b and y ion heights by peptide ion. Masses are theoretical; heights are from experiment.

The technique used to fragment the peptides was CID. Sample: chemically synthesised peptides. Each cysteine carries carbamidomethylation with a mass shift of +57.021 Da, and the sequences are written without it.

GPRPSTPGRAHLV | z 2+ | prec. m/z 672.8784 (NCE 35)
231.170/0.010 y2
311.183/0.266 b3
347.188/0.008 b7²⁺
368.229/0.078 y3
375.224/0.009 y7²⁺
375.698/0.003 b8²⁺
439.266/0.053 y4
453.749/0.110 b9²⁺
469.264/0.016 y9²⁺
489.267/0.082 b10²⁺
495.267/0.043 b5
517.791/0.016 y10²⁺
557.797/0.291 b11²⁺
595.367/0.142 y5
595.841/0.142 y11²⁺
596.315/0.209 b6
614.339/0.492 b12²⁺
644.368/0.060 y12²⁺
652.389/0.053 y6
693.368/0.003 b7
749.442/0.245 y7
750.389/0.085 b8
850.489/0.064 y8
906.490/0.060 b9
937.521/0.039 y9
977.528/0.009 b10
1034.574/1.000 y10

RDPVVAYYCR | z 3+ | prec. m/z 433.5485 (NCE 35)
168.078/0.001 y2²⁺
175.119/0.022 y1
185.098/0.011 b3²⁺
249.610/0.089 y3²⁺
272.135/0.006 b2
284.166/0.318 b5²⁺
319.685/1.000 b6²⁺
331.142/0.586 y4²⁺
335.150/0.168 y2
366.660/0.665 y5²⁺
369.188/0.044 b3
401.216/0.893 b7²⁺
416.195/0.444 y6²⁺
468.257/0.585 b4
482.748/0.245 b8²⁺
498.213/0.980 y3
514.255/0.005 y8²⁺
562.763/0.035 b9²⁺
567.325/0.791 b5
571.769/0.006 y9²⁺
638.362/0.659 b6
661.276/0.775 y4
732.313/0.417 y5
801.425/0.061 b7
831.382/0.046 y6

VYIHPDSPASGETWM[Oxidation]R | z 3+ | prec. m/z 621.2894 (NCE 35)
175.119/0.009 y1
254.620/0.008 y3²⁺
257.145/0.006 b4²⁺
263.139/0.036 b2
305.144/0.051 y4²⁺
322.154/0.048 y2
363.184/0.012 b6²⁺
369.666/0.015 y5²⁺
376.223/0.023 b3
398.176/0.053 y6²⁺
441.692/0.183 y7²⁺
455.227/0.079 b8²⁺
477.211/0.087 y8²⁺
490.745/0.167 b9²⁺
508.234/0.226 y3
513.282/0.110 b4
525.737/0.166 y9²⁺
534.261/0.131 b10²⁺
562.772/0.169 b11²⁺
569.253/0.045 y10²⁺
609.281/1.000 y4
610.335/0.061 b5
626.767/0.007 y11²⁺
627.293/0.027 b12²⁺
675.293/0.082 y12²⁺
677.817/0.266 b13²⁺
725.362/0.033 b6
738.324/0.139 y5
743.823/0.042 y13²⁺
770.857/0.034 b14²⁺
795.345/0.206 y6
800.365/0.123 y14²⁺
812.394/0.081 b7
844.375/0.114 b15²⁺
881.896/0.075 y15²⁺
882.377/0.159 y7
909.446/0.003 b8
953.415/0.034 y8
980.484/0.196 b9
1050.467/0.009 y9
1067.516/0.071 b10
1124.537/0.028 b11
1253.580/0.013 b12
1349.579/0.002 y12
1354.627/0.001 b13

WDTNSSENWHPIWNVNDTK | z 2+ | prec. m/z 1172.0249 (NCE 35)
363.187/0.006 y3
403.161/0.005 b3
477.230/0.032 y4
517.204/0.010 b4
543.783/0.003 y9²⁺
576.299/0.029 y5
604.236/0.008 b5
612.312/0.007 y10²⁺
629.250/0.020 b10²⁺
690.342/0.085 y6
691.268/0.010 b6
705.352/0.007 y11²⁺
734.318/0.001 b12²⁺
762.373/0.005 y12²⁺
820.311/0.015 b7
826.894/0.006 y13²⁺
827.358/0.002 b13²⁺
870.410/0.017 y14²⁺
876.421/0.201 y7
913.926/0.027 y15²⁺
933.913/0.020 b15²⁺
934.354/0.035 b8
970.948/0.032 y16²⁺
989.505/0.033 y8
990.935/0.019 b16²⁺
1021.472/0.378 y17²⁺
1048.448/0.184 b17²⁺
1078.985/0.025 y18²⁺
1086.558/1.000 y9
1098.972/0.037 b18²⁺
1120.433/0.053 b9
1223.617/0.256 y10
1257.492/0.627 b10
1354.545/0.017 b11
1409.696/0.097 y11
1467.629/0.219 b12
1523.739/0.129 y12
1652.782/0.039 y13
1653.708/0.152 b13
1739.814/0.042 y14
1767.751/0.056 b14
1826.846/0.024 y15
1866.819/0.077 b15
1940.889/0.007 y16
1980.862/0.027 b16